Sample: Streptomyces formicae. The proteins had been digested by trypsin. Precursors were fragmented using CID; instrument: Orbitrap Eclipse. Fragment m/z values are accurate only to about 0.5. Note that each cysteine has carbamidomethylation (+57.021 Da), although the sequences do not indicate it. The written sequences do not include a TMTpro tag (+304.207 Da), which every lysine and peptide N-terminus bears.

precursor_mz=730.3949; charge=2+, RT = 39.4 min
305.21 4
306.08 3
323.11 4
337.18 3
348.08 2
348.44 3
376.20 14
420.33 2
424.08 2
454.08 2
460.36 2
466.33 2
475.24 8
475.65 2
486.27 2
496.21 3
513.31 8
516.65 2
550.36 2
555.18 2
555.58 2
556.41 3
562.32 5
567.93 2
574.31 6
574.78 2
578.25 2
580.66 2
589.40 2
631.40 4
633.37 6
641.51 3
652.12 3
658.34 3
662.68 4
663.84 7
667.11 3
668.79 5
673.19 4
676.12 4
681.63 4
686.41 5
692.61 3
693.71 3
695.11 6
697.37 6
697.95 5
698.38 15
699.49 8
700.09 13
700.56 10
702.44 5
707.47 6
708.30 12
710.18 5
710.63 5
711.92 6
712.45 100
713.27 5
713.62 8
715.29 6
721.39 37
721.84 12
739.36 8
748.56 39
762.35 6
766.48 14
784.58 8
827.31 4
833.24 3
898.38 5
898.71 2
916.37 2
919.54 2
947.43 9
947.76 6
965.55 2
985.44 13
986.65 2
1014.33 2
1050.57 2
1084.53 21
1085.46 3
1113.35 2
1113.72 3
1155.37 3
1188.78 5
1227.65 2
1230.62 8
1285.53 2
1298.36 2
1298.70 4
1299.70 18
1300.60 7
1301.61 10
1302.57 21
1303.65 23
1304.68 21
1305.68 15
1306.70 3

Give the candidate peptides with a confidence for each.
AVSAEANPGSPR (confidence 0.99)

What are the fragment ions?
513.31 y5 | 698.38 y7 | 827.31 y8 | 898.38 y9 | 985.44 y10 | 1084.53 y11 | 376.20 b1 | 475.24 b2 | 562.32 b3 | 633.37 b4 | 762.35 b5 | 947.43 b7 | 496.21 y5-NH3 | 919.54 a7 | 721.39 precursor-H2O(2+) | 699.49 y7 M+1 | 1085.46 y11 M+1

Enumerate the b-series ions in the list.
b1, b2, b3, b4, b5 and b7.